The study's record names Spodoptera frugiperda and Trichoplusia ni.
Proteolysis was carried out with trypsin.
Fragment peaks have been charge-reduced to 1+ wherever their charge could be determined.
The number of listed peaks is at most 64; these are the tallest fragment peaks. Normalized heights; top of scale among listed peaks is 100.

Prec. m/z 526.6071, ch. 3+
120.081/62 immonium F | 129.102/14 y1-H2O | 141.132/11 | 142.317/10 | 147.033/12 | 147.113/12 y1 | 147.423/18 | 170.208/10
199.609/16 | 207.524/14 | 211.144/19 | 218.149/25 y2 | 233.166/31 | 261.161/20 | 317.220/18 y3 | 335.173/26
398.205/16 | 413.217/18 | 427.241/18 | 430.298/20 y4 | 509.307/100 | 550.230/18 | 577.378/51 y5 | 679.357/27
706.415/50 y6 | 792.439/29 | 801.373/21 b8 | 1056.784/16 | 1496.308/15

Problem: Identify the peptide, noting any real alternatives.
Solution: LGLDSAEDAEFIVAK
ID confidence: very high

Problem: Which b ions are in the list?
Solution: b8.

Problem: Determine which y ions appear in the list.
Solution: y1, y2, y3, y4, y5 and y6.